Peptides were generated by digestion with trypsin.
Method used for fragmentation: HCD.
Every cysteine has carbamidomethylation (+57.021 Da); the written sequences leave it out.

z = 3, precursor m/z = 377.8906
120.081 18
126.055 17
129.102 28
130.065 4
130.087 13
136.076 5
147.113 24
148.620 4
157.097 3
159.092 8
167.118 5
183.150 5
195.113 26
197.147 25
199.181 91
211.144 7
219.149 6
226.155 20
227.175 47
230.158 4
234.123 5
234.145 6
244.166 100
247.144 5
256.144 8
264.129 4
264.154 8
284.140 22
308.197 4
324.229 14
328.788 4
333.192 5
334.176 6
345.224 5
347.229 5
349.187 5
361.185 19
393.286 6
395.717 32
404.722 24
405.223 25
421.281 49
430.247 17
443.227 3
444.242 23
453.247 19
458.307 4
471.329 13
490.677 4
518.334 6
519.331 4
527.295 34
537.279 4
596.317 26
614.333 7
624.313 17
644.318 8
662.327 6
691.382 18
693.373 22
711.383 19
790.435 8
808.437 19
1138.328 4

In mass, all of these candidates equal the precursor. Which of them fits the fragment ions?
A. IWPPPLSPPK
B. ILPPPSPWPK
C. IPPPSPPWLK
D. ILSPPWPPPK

B, i.e. ILPPPSPWPK. b and y ion matches: 2 for A, 14 for B, 3 for C and 4 for D.

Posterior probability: 99%
Annotation: {"y2": 244.166, "a2": 199.181, "b4": 421.281, "b2": 227.175, "y4": 527.295, "y7-H2O++": 395.717, "y1-H2O": 129.102, "y5-H2O": 596.317, "PP internal": 195.113, "y7++": 404.722, "y1": 147.113, "y8-H2O++": 444.242, "PW internal": 284.140, "y6-H2O": 693.373, "y2-H2O": 226.155, "y8++": 453.247, "y7": 808.437, "y6": 711.383, "y3": 430.247, "b3": 324.229, "y1-NH3": 130.087, "PW-CO internal": 256.144, "y4++": 264.154, "immonium W": 159.092, "LP internal": 211.144, "y5": 614.333, "b5": 518.334, "a4": 393.286, "PPPSPW internal": 662.327, "PP-CO internal": 167.118, "LP-CO internal": 183.150, "LPP internal": 308.197}